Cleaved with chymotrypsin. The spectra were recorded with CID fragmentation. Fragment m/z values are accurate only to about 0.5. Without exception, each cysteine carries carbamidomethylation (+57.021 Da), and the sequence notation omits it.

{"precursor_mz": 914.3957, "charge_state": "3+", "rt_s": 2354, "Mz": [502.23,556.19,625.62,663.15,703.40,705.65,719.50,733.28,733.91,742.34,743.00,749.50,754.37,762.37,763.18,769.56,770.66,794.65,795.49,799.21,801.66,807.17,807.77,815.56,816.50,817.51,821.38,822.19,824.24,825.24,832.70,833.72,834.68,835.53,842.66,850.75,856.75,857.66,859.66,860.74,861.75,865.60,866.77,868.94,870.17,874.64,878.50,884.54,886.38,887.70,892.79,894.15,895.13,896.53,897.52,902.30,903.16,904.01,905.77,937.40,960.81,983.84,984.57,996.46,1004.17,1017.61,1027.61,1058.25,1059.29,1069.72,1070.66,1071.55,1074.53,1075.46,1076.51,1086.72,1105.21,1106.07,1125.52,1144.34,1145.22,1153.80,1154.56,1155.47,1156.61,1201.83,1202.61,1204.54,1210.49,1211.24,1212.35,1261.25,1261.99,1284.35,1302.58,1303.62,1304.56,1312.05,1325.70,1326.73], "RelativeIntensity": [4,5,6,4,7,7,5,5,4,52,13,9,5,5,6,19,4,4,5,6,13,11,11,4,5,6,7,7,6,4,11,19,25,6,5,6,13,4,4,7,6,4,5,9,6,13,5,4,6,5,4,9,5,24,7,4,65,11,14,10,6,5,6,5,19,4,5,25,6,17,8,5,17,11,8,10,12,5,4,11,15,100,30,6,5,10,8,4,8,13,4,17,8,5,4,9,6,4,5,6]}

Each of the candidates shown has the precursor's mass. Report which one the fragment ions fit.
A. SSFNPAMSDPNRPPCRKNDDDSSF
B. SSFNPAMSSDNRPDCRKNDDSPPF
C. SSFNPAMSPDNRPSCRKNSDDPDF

A.

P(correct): 99%
Matched peaks: y20³⁺ (769.56), y7 (799.21), y22³⁺ (856.75), y15²⁺ (903.16), b9 (937.40), y17²⁺ (1004.17), y18²⁺ (1069.72), b19²⁺ (1086.72), y19²⁺ (1105.21), b20²⁺ (1144.34), y20²⁺ (1153.80), b21²⁺ or y21-H2O²⁺ (1201.83), y21²⁺ (1210.49)